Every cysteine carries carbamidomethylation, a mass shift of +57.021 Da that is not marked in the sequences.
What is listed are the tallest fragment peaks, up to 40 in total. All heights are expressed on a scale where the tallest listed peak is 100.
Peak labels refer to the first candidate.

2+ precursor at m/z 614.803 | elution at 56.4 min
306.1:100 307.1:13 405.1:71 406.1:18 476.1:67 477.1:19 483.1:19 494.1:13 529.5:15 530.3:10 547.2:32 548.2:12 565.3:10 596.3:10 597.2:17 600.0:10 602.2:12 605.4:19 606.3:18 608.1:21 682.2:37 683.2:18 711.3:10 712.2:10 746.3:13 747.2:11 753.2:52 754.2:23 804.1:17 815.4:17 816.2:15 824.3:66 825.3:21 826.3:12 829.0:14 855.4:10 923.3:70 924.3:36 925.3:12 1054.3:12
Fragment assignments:
306.1	y2 +MR
405.1	y3 +V
476.1	y4 +A
547.2	y5 +A
746.3	y7 +QA
483.1	b4
682.2	b6 +QA
753.2	b7 +A
824.3	b8 +A
923.3	b9 +V
1054.3	b10 +M
406.1	y3 13C
477.1	y4 13C
548.2	y5 13C
683.2	b6 13C
754.2	b7 13C
825.3	b8 13C
924.3	b9 13C
Best hit: [-17.0265]-QLEEQAAAVMR
Match probability: 0.99
Close rivals: none close
Modifications: cyclisation to pyroglutamate on the N-terminus | Theoretical neutral mass: 1227.5918 Da | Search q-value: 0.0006 | Neutral mass: 1227.591 Da

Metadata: Digestion protease: trypsin. Fragmentation method: CID. Fragment tolerance: 0.5 m/z.